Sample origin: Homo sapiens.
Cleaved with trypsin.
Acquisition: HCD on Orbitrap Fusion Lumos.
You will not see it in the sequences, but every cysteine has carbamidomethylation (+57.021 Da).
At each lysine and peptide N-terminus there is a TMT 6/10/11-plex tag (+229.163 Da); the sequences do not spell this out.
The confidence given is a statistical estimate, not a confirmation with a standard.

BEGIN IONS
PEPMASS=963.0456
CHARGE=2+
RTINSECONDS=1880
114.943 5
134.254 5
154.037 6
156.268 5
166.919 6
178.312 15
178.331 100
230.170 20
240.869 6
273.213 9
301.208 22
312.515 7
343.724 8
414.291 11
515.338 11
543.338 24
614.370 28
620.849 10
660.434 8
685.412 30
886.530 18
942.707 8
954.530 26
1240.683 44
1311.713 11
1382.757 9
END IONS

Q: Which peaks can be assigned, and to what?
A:
y3 +QKR	660.434
y5 +PE	886.530
y8 +PQE	1240.683
y8++	620.849
y9 +A	1311.713
y10 +A	1382.757
b1 +A	301.208
b2 +I	414.291
b3 +E	543.338
b4 +A	614.370
b5 +A	685.412
a1	273.213
a3	515.338
precursor-NH3++	954.530
intact tag	230.170

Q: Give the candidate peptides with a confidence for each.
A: AIEAAPQEPEQKR (secure, 99%)

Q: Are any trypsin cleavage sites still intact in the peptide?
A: Uncut after K12; total 1.

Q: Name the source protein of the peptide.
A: FLYWCH family member 2 (FLYWCH2, Q96CP2), residues 90 to 102.

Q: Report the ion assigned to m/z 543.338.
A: The identity of the m/z 543.338 peak is b3: the first 3 residues (AIE), charge 1+.